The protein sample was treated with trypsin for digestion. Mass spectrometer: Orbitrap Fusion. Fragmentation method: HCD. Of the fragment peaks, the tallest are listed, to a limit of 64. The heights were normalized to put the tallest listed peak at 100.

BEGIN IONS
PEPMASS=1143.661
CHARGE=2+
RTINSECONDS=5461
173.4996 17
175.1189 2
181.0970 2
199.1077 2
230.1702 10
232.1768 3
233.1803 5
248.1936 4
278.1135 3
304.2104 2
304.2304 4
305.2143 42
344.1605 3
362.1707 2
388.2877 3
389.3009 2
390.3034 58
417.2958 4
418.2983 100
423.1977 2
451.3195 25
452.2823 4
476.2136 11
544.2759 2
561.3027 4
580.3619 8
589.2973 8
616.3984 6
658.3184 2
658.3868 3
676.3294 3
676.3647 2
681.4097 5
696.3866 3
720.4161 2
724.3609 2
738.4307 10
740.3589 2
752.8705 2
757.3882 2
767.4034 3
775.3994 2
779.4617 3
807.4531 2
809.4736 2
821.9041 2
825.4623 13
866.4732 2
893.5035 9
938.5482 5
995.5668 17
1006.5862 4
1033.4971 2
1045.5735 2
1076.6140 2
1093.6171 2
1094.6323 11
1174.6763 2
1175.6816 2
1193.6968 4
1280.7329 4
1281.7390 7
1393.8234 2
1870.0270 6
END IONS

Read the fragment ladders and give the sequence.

A precursor at m/z 1143.661 with charge 2+ means a neutral mass of 2285.307 Da.

y series, C-terminal residue first, counted from water plus a proton (19.018):
y1 451.3195: +432.3017 = K(+304.21)
y2 580.3619: +129.0424 = E
y3 681.4097: +101.0478 = T
y4 738.4307: +57.0210 = G
y5 825.4623: +87.0316 = S
y6 938.5482: +113.0859 = L/I
y7 995.5668: +57.0186 = G
y8 1094.6323: +99.0655 = V
y9 1193.6968: +99.0645 = V
y10 1280.7329: +87.0361 = S
y11 1393.8234: +113.0905 = L/I
Last y ion to MH+: 892.49 = a stretch that the mass alone does not identify

The b ladder begins at 1.007 (a proton) and is read from the N-terminus:
b1 418.2983: +417.2910 = L/I with the terminal +304.21
b3 616.3984: +198.1001 = possibly P + T (order not shown)
b4 779.4617: +163.0633 = Y
b5 893.5035: +114.0418 = N
b6 1006.5862: +113.0827 = L/I
b7 1093.6171: +87.0309 = S

From these steps alone: (+304.21)-L<198.1001>YNLSVVGLSGTEK(+304.21). L stands for leucine or isoleucine, which have the same mass.

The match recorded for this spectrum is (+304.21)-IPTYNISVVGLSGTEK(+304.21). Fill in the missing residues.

Gap 198.1001 -> PT (198.100)
Peptide mass: 2285.313 Da (calculated).

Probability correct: 99%
Annotated peaks:
| m/z | ion |
|---|---|
| 418.2983 | b1 |
| 390.3034 | a1 |
| 305.2143 | cleaved tag |
| 451.3195 | y1 |
| 995.5668 | y7 |
| 825.4623 | y5 |
| 1094.6323 | y8 |
| 476.2136 | int(PTYN) |
| 738.4307 | y4 |
| 893.5035 | b5 |
| 580.3619 | y2 |
| 589.2973 | int(PTYNI) |
| 616.3984 | b3 |
| 681.4097 | y3 |
| 938.5482 | y6 |
| 1006.5862 | b6 |
| 1280.7329 | y10 |
| 1193.6968 | y9 |
| 779.4617 | b4 |
| 676.3294 | int(PTYNIS) |
| 278.1135 | int(YN) |
| 344.1605 | int(PTY-18) |
| 199.1077 | int(PT) |
| 181.0970 | int(PT-18) |
| 807.4531 | y5-18 |
| 1093.6171 | b7 |
| 1175.6816 | b8-18 13C |
| 1174.6763 | b8-18 |
| 1393.8234 | y11 |
| 362.1707 | int(PTY) |
| 720.4161 | y4-18 |